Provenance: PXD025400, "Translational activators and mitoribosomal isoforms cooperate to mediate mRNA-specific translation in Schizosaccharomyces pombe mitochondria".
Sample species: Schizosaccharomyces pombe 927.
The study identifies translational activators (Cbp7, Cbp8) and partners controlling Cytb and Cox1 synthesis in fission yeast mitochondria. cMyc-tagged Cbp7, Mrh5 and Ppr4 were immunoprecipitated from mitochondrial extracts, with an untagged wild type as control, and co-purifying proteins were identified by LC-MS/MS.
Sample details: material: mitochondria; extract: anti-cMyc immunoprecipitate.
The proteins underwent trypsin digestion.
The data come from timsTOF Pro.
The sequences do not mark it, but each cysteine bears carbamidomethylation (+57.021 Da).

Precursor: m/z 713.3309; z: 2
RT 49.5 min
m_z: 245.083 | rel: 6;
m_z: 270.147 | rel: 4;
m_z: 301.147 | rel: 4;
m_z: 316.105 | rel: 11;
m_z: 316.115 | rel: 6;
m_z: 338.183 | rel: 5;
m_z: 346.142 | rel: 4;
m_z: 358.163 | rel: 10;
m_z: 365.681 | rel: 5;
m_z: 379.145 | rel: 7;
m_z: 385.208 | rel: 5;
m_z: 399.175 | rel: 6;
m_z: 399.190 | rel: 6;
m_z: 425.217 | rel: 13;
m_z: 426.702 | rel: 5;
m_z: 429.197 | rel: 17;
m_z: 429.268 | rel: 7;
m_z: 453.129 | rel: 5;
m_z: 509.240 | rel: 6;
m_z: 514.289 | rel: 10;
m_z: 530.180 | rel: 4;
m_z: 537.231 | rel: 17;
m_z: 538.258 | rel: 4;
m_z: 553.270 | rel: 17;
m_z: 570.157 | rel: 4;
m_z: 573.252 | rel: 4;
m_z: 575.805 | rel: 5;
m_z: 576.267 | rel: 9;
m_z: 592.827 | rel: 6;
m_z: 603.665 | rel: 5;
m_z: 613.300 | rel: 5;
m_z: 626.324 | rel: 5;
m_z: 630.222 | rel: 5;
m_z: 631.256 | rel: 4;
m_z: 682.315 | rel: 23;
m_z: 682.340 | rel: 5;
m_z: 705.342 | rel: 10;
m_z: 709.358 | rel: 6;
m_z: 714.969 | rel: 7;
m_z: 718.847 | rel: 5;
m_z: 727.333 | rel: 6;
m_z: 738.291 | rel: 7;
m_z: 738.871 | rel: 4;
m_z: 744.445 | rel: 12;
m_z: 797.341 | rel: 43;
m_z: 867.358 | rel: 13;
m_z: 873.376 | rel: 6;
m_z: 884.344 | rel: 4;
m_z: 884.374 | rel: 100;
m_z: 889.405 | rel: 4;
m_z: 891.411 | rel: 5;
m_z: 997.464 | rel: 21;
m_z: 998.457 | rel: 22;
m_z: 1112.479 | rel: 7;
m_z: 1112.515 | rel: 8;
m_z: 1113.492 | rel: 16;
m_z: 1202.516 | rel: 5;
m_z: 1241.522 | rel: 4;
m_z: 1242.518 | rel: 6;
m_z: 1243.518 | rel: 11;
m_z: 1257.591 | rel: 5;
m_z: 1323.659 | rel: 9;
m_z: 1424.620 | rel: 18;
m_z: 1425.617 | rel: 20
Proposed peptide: LAEDLSDEQSYR
Conf.: firm
Other contenders: none
Monoisotopic mass: 1424.6420 Da
Intensity explained: 46%
Cleavages seen: 9 of 11
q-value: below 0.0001
From protein: Universal stress protein A family protein C25B2.10 (SPBC25B2.10, O74782)
Residues: 182-193
Protein's organism: Schizosaccharomyces pombe
Order not fixed by the main ion series: L1-A2, Y11-R12
Marked peaks: 338.183: y2+, 425.217: y3+, 553.270: y4+, 682.315: y5+, 797.341: y6+, 399.175: y6++, 884.374: y7+, 997.464: y8+, 1112.479: y9+, 1241.522: y10+, 429.197: b4+, 873.376: b8+, 867.358: y7-NH3+, 316.115: internal AED, 358.163: internal EDL, 1242.518: y10+ isotope